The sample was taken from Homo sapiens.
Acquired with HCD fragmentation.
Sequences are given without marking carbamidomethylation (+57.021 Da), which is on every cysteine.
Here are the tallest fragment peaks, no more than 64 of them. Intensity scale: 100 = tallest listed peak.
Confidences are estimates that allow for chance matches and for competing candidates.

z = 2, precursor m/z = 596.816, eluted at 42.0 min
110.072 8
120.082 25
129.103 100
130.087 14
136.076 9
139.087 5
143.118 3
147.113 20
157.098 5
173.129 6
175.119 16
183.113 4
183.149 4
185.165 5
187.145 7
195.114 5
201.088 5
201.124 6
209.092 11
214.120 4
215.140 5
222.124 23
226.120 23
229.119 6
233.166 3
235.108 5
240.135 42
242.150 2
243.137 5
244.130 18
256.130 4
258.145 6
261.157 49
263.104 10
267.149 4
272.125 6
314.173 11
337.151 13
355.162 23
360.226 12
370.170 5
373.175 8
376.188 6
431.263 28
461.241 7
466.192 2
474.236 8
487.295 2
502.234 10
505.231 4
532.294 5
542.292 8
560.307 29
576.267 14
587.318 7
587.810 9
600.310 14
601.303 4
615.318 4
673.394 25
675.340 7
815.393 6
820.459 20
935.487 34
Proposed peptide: EKDFLEAVNK
Chance of being right: 0.99
Chemical formula: C53H85N13O18 | Explained intensity: 70% | Bonds covered: 9 of 9 | Source protein: 26S proteasome regulatory subunit 7 (PSMC2, P35998) | Residues: 406-415 | Neutral mass: 1191.617 Da | Order not fixed by the main ion series: none
Assigned peaks:
120.082  imm. F
129.103  y1-H2O+
130.087  y1-NH3+
147.113  y1+
201.088  int EA
214.120  int VN
215.140  int LE-CO
235.108  int DF-CO
240.135  b2-H2O+
243.137  int LE
244.130  y2-NH3+
258.145  b2+
261.157  y2+
263.104  int DF
314.173  int LEA
355.162  b3-H2O+
360.226  y3+
373.175  b3+
376.188  int DFL
431.263  y4+
461.241  int FLEA
502.234  b4-H2O+
505.231  int DFLE
532.294  y9++
542.292  y5-H2O+
560.307  y5+
587.810  precursor-H2O++
615.318  b5-H2O+
673.394  y6+
815.393  b7-H2O+
820.459  y7+
935.487  y8+